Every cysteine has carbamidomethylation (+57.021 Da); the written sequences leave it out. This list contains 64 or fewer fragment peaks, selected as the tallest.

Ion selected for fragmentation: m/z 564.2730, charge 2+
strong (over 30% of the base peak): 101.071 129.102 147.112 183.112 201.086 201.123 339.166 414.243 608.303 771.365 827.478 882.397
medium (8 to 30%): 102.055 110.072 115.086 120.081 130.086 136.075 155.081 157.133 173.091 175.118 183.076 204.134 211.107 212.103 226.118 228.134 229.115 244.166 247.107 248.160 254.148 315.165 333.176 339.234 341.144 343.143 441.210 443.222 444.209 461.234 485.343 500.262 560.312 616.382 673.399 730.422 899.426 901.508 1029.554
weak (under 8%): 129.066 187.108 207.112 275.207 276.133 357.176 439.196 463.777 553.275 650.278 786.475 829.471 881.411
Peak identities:
  147.112 y1 +K
  204.134 y2 +G
  333.176 y3 +E
  461.234 y4 +Q
  608.303 y5 +F
  771.365 y6 +Y
  899.426 y7 +Q
  229.115 b2 +EV
  357.176 b3 +Q
  129.102 y1-H2O
  130.086 y1-NH3
  187.108 y2-NH3
  315.165 y3-H2O
  443.222 y4-H2O
  444.209 y4-NH3
  881.411 y7-H2O
  882.397 y7-NH3
  441.210 y7-H2O 2+
  211.107 b2-H2O
  339.166 b3-H2O
  650.278 b5-NH3
  102.055 a1
  201.123 a2
  228.134 VQ internal
  276.133 FQ internal
  439.196 QYF internal
  101.071 Imm-Q
  120.081 Imm-F
  136.075 Imm-Y
Putative peptide: EVQYFQEGK (confidence 99%)
Mass error: +1.7 ppm
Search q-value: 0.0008
Measured neutral mass: 1126.531 Da
Stretches of unproven order: E1-V2
Likely interfering peptide: EAVPNMPIKK (2+), giving b2 201.086, y2 275.207, y4 485.343, y5 616.382, y6 730.422, y7 827.478

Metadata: The sample was sourced from Marchantia polymorpha. Sample conditions: run type: fraction series; material: thallus with rhizoids; pooled conditions: Tak-1, Tak-2, Mpfer-1, Mpmri-1; extract: strong cation exchange fractionation; fraction: SCX fraction 5. Cleaved with trypsin. Spectra were acquired by HCD fragmentation; the instrument was Q Exactive Plus.